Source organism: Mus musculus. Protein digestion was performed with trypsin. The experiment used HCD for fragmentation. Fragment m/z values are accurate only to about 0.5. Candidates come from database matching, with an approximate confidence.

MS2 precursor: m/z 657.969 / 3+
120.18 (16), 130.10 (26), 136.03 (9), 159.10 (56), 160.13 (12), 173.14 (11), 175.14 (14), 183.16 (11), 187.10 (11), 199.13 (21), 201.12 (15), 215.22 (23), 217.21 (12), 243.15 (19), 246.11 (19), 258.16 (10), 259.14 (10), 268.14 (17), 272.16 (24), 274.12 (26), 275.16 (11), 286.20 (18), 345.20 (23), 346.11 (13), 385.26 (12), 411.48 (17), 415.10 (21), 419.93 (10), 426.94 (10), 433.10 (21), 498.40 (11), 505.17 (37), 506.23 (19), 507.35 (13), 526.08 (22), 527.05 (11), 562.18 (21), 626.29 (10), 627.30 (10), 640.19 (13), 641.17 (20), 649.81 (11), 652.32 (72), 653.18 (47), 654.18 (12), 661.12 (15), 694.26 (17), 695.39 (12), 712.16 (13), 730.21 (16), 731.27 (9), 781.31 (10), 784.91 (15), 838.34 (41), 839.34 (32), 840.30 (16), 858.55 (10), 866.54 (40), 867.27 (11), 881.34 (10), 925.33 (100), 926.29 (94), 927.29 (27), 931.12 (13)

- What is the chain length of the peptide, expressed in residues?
  It has 16 residues.

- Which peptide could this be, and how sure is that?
  1. [Acetyl]-SSSEEVSWISWFC[Carbamidomethyl]GLR [almost certain]

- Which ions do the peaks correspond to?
  120.18 = immonium F, 130.10 = b1, 159.10 = immonium W, 173.14 = y3 2+, 175.14 = y1, 345.20 = y3, 415.10 = b4-H2O, 433.10 = b4, 505.17 = y4, 562.18 = b5, 652.32 = y5, 730.21 = b7-H2O, 731.27 = b7-H2O isotope, 838.34 = y6, 925.33 = y7

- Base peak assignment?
  The ion y7 gives the peak at m/z 925.33; it corresponds to the last 7 residues (SWFCGLR), charge 1+.

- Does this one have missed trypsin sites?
  None present.

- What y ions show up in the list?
  y1, y3, y4, y5, y6 and y7.